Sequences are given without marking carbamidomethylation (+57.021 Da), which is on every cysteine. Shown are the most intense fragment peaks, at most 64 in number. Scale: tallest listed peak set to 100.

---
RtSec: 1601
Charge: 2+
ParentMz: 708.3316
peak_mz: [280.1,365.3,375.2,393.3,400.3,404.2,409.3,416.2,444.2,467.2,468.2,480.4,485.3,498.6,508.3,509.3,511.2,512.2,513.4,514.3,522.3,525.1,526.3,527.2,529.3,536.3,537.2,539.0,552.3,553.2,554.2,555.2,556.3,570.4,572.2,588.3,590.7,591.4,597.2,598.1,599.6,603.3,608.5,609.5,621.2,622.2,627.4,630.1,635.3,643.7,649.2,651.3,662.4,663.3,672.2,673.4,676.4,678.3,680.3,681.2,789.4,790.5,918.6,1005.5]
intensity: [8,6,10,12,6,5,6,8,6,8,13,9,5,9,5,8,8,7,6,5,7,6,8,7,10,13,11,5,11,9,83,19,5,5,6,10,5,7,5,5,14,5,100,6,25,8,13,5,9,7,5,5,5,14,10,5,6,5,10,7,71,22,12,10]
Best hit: EAPLSEPGAM(ox)QNR - 0.99
Modifications: oxidation on M10 | Chemical formula: C57H94N18O22S | Protein: Uncharacterized protein (TCDM_04906, V5BF96) | Taxon: Trypanosoma cruzi
Marked peaks: y(11)++ = 608.5 | y(7) = 789.4 | y(7) iso1 = 790.5 | b(6) = 627.4 | b(4)-H2O = 393.3 | y(8) = 918.6 | y(9) = 1005.5 | y(5) = 635.3 | b(5)-H2O = 480.4 | y(3)-NH3 = 400.3

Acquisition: Organism(s): Trypanosoma cruzi Dm28c. Experimental condition: strain: Dm28c; treatment: pull-down bait TceIF4AIII. The sample was digested using trypsin. The mass spectrometer was LTQ Orbitrap XL ETD. Expect fragment mass errors of up to 0.5 m/z.